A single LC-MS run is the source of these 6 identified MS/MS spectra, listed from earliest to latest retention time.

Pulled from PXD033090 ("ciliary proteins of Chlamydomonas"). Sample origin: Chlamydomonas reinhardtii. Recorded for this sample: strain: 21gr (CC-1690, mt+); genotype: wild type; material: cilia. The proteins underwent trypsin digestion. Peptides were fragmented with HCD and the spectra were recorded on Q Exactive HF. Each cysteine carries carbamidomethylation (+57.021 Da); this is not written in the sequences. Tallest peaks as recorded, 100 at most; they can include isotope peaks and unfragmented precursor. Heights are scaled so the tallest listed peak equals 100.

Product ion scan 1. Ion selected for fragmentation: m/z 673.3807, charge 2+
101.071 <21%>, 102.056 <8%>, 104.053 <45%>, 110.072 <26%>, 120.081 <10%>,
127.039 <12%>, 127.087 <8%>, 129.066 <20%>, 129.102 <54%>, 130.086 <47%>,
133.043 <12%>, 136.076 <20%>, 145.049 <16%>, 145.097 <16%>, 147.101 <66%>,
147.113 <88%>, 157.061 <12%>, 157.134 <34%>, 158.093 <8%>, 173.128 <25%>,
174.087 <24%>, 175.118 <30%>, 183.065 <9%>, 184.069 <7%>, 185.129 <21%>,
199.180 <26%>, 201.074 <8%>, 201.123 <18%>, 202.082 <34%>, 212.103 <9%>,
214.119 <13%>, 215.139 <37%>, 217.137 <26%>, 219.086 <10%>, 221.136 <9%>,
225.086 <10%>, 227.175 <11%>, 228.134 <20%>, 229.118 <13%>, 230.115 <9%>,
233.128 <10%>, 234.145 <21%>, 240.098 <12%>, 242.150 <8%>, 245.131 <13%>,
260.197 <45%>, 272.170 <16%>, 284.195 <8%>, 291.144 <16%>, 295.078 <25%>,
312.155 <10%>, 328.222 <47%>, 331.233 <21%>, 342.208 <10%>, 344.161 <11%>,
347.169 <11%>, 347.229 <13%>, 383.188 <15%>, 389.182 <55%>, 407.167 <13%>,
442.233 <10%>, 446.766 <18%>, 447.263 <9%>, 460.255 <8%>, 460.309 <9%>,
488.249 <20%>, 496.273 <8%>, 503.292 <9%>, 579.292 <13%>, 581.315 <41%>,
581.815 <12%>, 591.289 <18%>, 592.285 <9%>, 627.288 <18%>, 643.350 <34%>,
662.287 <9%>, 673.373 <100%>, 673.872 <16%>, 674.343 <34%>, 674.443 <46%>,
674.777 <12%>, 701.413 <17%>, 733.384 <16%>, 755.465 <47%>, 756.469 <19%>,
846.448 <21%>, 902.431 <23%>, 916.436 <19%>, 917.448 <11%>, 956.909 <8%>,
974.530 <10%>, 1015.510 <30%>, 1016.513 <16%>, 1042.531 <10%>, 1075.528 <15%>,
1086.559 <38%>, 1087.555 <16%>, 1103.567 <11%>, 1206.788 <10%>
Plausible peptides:
- ALGPDHPDVLAIK (very strong, 99%)
PTMs: none
Mass error: +5.0 ppm
Protein: Centrosomal protein of 104 kDa (CHLRE_10g431150v5, A0A2K3D9W0)
Precursor neutral mass: 1344.747 Da
Fragment annotation: 110.07 immonium H, 129.10 y1-H2O, 130.09 y1-NH3, 147.11 y1, 157.13 a2, 185.13 b2, 242.15 b3, 260.20 y2, 284.20 internal VLA, 312.16 internal PDV, 331.23 y3, 407.17 internal GPDH, 446.77 y8^2, 496.27 internal PDVLA, 581.32 y11^2, 581.82 y11^2 isotope, 591.29 b6, 673.37 precursor^2, 673.87 precursor^2 isotope, 755.47 y7, 756.47 y7 isotope, 902.43 b9, 1086.56 b11, 1087.56 b11 isotope

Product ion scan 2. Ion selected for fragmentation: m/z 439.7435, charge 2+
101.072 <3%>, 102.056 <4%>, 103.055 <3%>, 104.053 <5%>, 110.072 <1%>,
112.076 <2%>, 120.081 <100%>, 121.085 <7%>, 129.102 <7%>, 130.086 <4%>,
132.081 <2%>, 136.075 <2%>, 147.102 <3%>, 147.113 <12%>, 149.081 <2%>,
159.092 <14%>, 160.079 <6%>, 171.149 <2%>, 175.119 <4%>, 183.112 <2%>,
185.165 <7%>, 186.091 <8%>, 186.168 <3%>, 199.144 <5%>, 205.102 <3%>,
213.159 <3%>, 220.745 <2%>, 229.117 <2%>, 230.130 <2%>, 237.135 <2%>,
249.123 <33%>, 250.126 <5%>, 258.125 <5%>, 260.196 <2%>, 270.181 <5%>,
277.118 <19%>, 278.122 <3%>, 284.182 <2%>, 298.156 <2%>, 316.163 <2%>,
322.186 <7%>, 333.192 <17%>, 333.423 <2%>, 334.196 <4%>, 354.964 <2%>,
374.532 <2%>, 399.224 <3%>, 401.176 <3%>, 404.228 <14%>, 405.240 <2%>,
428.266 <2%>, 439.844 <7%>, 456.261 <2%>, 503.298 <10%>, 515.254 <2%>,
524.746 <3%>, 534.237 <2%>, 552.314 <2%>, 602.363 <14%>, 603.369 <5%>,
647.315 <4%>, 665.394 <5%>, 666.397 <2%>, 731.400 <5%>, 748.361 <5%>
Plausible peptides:
- FEVVAWK (very strong, 99%)
PTMs: none
Mass error: +3.0 ppm
Protein: Uncharacterized protein (CHLRE_12g555950v5, A0A2K3D5V4)
Precursor neutral mass: 877.472 Da
Fragment annotation: 102.06 immonium E, 120.08 immonium F, 121.09 immonium F isotope, 129.10 y1-H2O, 130.09 y1-NH3, 147.11 y1, 159.09 immonium W, 171.15 internal VV-CO, 199.14 internal VV, 229.12 internal EV, 230.13 internal AW-CO, 249.12 a2, 250.13 a2 isotope, 258.13 internal AW, 270.18 internal VVA, 277.12 b2, 278.12 b2 isotope, 316.16 y2-NH3, 333.19 y2, 334.20 y2 isotope, 399.22 internal EVVA, 404.23 y3, 456.26 internal VVAW, 503.30 y4, 602.36 y5, 603.37 y5 isotope, 731.40 y6

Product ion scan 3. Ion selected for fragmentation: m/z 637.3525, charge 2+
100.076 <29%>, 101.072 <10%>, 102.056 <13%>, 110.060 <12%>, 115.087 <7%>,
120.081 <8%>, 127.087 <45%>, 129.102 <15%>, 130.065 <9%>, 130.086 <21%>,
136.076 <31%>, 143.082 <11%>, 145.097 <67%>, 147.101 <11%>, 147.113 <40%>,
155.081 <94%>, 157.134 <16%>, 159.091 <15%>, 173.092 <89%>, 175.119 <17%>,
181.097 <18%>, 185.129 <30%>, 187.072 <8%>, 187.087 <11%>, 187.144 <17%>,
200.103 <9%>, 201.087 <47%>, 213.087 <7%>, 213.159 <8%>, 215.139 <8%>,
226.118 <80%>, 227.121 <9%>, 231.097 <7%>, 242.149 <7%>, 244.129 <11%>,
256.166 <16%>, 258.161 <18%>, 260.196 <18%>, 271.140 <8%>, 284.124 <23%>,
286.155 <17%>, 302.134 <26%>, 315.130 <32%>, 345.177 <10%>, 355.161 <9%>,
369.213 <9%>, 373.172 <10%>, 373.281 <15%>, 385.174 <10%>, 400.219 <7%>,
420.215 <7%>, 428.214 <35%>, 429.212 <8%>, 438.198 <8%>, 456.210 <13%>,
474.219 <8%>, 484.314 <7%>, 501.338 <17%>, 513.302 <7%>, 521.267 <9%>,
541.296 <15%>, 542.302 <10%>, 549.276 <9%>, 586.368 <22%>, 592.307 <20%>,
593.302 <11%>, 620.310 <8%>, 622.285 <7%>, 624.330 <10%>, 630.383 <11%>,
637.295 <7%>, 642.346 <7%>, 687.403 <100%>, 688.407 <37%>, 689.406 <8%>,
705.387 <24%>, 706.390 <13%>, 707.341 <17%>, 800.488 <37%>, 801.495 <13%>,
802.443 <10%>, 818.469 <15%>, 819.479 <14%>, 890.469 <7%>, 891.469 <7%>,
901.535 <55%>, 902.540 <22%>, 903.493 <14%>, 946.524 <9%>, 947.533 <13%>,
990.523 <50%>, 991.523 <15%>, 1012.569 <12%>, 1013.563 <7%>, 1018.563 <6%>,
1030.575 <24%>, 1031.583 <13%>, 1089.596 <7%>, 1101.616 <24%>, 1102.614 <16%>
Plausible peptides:
- ATAETIGEQLIK (very strong, 99%)
PTMs: none
Mass error: -1.6 ppm
Protein: AAA+ ATPase domain-containing protein (CHLRE_14g627576v5, A0A2K3CYE9)
Precursor neutral mass: 1272.690 Da
Fragment annotation: 101.07 immonium Q, 102.06 immonium E, 129.10 y1-H2O, 130.09 y1-NH3, 145.10 a2, 147.11 y1, 155.08 b2-H2O, 173.09 b2, 187.07 internal GE, 187.14 internal TI-CO, 201.09 internal AE, 213.09 internal ET-H2O, 215.14 internal TI, 226.12 b3-H2O, 227.12 b3-H2O isotope, 231.10 internal ET, 242.15 internal QL, 244.13 b3, 260.20 y2, 284.12 internal TAE-H2O, 302.13 internal TAE, 315.13 internal GEQ, 345.18 a4, 355.16 b4-H2O, 373.17 b4, 373.28 y3, 428.21 internal IGEQ, 456.21 b5-H2O, 474.22 b5, 484.31 y4-NH3, 501.34 y4, 630.38 y5, 687.40 y6, 688.41 y6 isotope, 689.41 y6 2nd isotope, 800.49 y7, 801.50 y7 isotope, 901.54 y8, 902.54 y8 isotope, 1012.57 y9-H2O, 1013.56 y9-H2O isotope, 1030.58 y9, 1031.58 y9 isotope, 1101.62 y10, 1102.61 y10 isotope
Probably mixed in: VWSTTDGALLGR, charge 2, m/z 638.34; its peaks: 175.12 y1, 286.16 b2, 586.37 y6, 802.44 y8, 903.49 y9, 990.52 y10

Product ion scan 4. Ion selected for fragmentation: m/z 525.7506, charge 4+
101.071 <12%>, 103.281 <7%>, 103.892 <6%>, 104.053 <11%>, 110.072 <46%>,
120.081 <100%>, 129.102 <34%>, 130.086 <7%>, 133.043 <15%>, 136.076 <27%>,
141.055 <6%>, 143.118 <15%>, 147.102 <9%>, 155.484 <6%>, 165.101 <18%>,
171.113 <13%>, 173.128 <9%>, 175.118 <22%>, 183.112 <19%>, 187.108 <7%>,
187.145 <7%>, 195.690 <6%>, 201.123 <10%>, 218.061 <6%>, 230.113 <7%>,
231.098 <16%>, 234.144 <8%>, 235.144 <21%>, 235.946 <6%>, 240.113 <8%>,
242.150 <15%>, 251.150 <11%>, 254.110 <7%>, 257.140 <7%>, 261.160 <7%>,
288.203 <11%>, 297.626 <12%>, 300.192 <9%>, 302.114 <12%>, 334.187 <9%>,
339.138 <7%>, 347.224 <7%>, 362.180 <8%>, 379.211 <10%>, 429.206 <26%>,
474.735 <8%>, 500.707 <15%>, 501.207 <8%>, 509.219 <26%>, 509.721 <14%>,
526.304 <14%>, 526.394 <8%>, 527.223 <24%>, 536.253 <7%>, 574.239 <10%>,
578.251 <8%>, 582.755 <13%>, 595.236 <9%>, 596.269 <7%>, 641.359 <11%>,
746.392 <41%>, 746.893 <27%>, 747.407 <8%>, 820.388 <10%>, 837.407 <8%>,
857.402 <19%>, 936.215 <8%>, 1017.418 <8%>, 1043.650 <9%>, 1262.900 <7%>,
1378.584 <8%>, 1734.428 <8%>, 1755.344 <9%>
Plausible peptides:
- QLHLTEDVFCGCNHTLR (very strong, 99%)
PTMs: only the fixed ones
Mass error: +2.7 ppm
Protein: 1,3-beta-glucan synthase (CHLRE_13g574900v5, A0A2K3CZX6)
Precursor neutral mass: 2098.973 Da
Fragment annotation: 101.07 a1, 110.07 immonium H, 120.08 immonium F, 133.04 immonium C(cam), 175.12 y1, 218.06 internal CG, 231.10 internal TE, 242.15 b2, 251.15 internal LH, 288.20 y2, 362.18 b3-NH3, 379.21 b3, 429.21 y7^2, 500.71 y8-NH3^2, 501.21 y8-NH3^2 isotope, 509.22 y8^2, 509.72 y8^2 isotope, 574.24 y9-NH3^2, 582.76 y9^2, 820.39 b7-NH3, 837.41 b7, 857.40 y7, 1017.42 y8, 1378.58 y11

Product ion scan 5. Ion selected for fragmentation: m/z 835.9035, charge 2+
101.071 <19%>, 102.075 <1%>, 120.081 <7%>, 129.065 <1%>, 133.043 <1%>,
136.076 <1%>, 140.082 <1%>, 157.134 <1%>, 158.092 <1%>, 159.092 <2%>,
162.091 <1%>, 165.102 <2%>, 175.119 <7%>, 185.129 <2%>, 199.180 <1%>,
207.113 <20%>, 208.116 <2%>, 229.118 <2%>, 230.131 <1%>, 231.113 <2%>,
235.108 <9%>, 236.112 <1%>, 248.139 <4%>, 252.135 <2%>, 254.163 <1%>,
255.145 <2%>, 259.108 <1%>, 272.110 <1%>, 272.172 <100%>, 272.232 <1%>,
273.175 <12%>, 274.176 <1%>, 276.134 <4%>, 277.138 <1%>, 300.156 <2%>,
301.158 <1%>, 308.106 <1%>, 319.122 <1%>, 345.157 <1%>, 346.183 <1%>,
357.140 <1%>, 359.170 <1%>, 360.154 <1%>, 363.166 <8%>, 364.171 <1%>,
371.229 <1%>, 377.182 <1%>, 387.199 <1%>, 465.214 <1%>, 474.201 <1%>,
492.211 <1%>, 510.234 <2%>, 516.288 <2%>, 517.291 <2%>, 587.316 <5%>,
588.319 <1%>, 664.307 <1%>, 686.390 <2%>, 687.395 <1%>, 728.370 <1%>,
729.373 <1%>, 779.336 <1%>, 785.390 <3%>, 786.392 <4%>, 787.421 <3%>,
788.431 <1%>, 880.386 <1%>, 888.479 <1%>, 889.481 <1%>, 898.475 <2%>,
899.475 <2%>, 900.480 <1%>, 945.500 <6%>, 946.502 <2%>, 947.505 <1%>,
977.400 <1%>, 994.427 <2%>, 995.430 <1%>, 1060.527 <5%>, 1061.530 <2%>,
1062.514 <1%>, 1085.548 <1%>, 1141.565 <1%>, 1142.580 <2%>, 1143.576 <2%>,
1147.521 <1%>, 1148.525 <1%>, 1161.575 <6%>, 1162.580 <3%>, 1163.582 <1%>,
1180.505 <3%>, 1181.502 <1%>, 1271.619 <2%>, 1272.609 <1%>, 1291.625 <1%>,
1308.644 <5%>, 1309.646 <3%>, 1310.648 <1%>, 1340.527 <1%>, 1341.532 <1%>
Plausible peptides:
- SFQFTDGTTVSLDPR (very strong, 99%)
PTMs: none
Mass error: -1.4 ppm
Precursor neutral mass: 1669.792 Da
Fragment annotation: 101.07 immonium Q, 102.08 immonium Q isotope, 120.08 immonium F, 158.09 y1-NH3, 175.12 y1, 207.11 a2, 208.12 a2 isotope, 229.12 internal LD, 235.11 b2, 236.11 b2 isotope, 248.14 internal FQ-CO, 254.16 y2-H2O, 255.15 y2-NH3, 272.17 y2, 273.18 y2 isotope, 274.18 y2 2nd isotope, 276.13 internal FQ, 277.14 internal FQ isotope, 345.16 b3-H2O, 359.17 internal QFT-H2O, 363.17 b3, 364.17 b3 isotope, 377.18 internal QFT, 387.20 y3, 492.21 internal QFTD, 510.23 b4, 587.32 y5, 588.32 y5 isotope, 686.39 y6, 687.40 y6 isotope, 888.48 y8, 889.48 y8 isotope, 945.50 y9, 946.50 y9 isotope, 947.51 y9 2nd isotope, 1060.53 y10, 1061.53 y10 isotope, 1161.58 y11, 1162.58 y11 isotope, 1163.58 y11 2nd isotope, 1291.63 y12-NH3, 1308.64 y12, 1309.65 y12 isotope, 1310.65 y12 2nd isotope

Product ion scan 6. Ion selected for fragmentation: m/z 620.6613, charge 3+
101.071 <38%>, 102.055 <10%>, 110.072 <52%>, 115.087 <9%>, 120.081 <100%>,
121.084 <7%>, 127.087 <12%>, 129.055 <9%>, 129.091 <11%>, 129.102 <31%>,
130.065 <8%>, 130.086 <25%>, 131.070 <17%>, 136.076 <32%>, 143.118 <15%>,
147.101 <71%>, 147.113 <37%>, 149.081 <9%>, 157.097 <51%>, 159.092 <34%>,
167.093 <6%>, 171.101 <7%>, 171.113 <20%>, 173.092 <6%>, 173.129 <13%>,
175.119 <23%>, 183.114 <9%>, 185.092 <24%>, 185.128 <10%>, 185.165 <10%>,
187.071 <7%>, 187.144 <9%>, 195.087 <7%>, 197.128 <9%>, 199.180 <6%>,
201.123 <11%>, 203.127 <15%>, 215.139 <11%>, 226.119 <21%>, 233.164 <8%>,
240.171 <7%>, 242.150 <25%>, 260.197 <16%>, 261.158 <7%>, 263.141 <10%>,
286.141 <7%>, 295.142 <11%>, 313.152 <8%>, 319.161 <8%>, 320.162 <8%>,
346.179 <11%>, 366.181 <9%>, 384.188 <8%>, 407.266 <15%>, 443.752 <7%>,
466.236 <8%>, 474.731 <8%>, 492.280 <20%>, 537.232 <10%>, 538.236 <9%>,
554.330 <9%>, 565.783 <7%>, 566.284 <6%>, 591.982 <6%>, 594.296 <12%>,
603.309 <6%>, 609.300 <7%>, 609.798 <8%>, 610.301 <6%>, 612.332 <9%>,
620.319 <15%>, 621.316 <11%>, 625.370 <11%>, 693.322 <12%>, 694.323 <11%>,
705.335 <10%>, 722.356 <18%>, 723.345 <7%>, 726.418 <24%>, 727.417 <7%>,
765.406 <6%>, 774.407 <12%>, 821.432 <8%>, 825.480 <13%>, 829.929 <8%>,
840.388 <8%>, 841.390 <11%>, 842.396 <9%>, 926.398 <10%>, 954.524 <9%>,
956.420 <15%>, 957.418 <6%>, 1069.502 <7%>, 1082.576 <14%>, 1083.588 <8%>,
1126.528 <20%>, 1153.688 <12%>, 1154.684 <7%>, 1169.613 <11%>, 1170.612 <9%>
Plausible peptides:
- SPQALGHSGAEVTAFFIK (very strong, 99%)
PTMs: none
Mass error: +2.3 ppm
Precursor neutral mass: 1858.962 Da
Fragment annotation: 101.07 immonium Q, 102.06 immonium E, 110.07 immonium H, 120.08 immonium F, 121.08 immonium F isotope, 129.10 y1-H2O, 130.09 y1-NH3, 147.11 y1, 157.10 a2, 185.09 b2, 242.15 internal ALG, 260.20 y2, 295.14 b3-H2O, 313.15 b3, 320.16 internal TAF, 346.18 b7^2, 366.18 b4-H2O, 384.19 b4, 407.27 y3, 554.33 y4, 609.30 b13-H2O^2, 609.80 b13-NH3^2, 610.30 b13-NH3^2 isotope, 625.37 y5, 726.42 y6, 727.42 y6 isotope, 765.41 y15-H2O^2, 774.41 y15^2, 825.48 y7, 829.93 y16-NH3^2, 954.52 y8, 1082.58 y10, 1083.59 y10 isotope, 1169.61 y11, 1170.61 y11 isotope